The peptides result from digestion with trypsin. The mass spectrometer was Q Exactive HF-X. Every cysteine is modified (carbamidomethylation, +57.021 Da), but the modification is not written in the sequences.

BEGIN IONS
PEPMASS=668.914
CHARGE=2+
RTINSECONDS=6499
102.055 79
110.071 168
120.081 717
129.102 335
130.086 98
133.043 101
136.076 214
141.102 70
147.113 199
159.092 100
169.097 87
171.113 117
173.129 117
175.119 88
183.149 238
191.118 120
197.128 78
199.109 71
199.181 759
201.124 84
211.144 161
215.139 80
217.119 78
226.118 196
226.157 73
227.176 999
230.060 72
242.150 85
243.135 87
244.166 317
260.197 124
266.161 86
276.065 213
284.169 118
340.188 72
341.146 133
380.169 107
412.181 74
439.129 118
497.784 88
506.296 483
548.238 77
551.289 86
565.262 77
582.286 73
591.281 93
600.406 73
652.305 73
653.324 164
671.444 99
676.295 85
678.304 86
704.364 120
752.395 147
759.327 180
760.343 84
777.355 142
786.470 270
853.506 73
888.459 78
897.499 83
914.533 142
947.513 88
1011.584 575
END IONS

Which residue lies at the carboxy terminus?
Lysine, symbol K.

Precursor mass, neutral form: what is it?
Taking the proton mass 1.00728 off the m/z and then multiplying by 2 gives 1335.813 Da.

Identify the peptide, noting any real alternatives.
IIVPQDAGLAVLK (99%)

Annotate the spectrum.
  129.102 y1-H2O
  130.086 y1-NH3
  147.113 y1
  199.181 a2
  227.176 b2
  242.150 int(AGL)
  260.197 y2
  341.146 int(PQD)
  412.181 int(PQDA)
  497.784 y10-NH3++
  506.296 y10++
  582.286 int(PQDAGL)
  600.406 y6
  671.444 y7
  786.470 y8
  897.499 y9-NH3
  914.533 y9
  1011.584 y10

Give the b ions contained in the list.
b2.

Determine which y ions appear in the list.
y1, y2, y6, y7, y8, y9 and y10.

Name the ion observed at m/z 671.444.
m/z 671.444 is assigned as y7, that is, the last 7 residues (AGLAVLK), charge 1+.